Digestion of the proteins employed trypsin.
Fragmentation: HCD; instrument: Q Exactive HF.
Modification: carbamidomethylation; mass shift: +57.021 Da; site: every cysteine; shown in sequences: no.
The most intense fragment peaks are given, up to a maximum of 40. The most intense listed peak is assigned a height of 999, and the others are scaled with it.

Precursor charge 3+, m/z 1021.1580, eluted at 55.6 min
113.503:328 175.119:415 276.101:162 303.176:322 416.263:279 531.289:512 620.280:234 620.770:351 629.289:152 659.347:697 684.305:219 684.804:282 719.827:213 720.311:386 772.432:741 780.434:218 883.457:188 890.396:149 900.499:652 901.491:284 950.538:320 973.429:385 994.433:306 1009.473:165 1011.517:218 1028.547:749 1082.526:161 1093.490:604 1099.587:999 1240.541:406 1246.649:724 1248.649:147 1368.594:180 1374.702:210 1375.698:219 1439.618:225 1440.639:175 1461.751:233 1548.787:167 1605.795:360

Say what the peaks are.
[(175.119, "y1 +R"), (303.176, "y2 +Q"), (416.263, "y3 +L"), (531.289, "y4 +D"), (659.347, "y5 +Q"), (772.432, "y6 +L"), (900.499, "y7 +Q"), (1028.547, "y8 +Q"), (1099.587, "y9 +A"), (1246.649, "y10 +F"), (1374.702, "y11 +Q"), (1461.751, "y12 +S"), (1548.787, "y13 +S"), (1605.795, "y14 +G"), (629.289, "b11^2"), (883.457, "y7-17"), (1011.517, "y8-17"), (994.433, "b9-17"), (1093.490, "b10-17"), (1240.541, "b11-17"), (620.280, "b11-18^2"), (620.770, "b11-17^2"), (1368.594, "b12-17"), (684.305, "b12-18^2"), (684.804, "b12-17^2"), (1439.618, "b13-17"), (719.827, "b13-18^2"), (720.311, "b13-17^2"), (973.429, "b18-17^2"), (276.101, "internal M[+15.9949]Q"), (1375.698, "y11+i")]

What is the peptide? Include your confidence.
{"QPGTFHLDDVM[+15.9949]QAGSSQFAQQLQDLQR": "99%"}

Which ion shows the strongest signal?
At m/z 1099.587 the ion is y9, which denotes the last 9 residues (AQQLQDLQR), charge 1+.

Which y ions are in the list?
y1, y2, y3, y4, y5, y6, y7, y8, y9, y10, y11, y12, y13 and y14.

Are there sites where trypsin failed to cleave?
There are none.